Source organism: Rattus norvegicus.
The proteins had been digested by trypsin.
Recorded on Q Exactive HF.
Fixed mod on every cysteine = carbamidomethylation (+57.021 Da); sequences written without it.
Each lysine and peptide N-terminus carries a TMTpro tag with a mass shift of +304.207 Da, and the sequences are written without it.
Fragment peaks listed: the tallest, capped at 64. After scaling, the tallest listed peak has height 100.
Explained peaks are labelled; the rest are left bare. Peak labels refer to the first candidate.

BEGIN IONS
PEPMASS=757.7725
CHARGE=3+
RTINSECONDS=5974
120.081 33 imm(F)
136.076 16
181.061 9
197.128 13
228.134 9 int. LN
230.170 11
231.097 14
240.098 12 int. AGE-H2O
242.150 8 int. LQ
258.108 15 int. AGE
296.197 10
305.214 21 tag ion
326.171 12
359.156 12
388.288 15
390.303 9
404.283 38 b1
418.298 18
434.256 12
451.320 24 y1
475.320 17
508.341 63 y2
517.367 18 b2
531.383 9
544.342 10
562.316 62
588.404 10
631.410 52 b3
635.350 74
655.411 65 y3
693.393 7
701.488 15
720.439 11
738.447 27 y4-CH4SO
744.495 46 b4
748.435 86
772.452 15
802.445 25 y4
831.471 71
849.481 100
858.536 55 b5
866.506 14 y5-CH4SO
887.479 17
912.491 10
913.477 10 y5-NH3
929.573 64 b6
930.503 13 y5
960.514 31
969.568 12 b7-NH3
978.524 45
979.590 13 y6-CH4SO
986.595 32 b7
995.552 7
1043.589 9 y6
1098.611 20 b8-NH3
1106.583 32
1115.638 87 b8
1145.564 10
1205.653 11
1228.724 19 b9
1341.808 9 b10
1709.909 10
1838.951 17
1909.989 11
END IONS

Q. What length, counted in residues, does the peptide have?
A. Residue count: 15.

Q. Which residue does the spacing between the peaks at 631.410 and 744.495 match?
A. Peak-to-peak difference 113.085; matches leucine or isoleucine (L/I), residue mass 113.084.

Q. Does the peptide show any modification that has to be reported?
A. Yes, namely oxidation on M12.

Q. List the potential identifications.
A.
  VLNLNAGEILQM(+15.99)FGK, probability 99%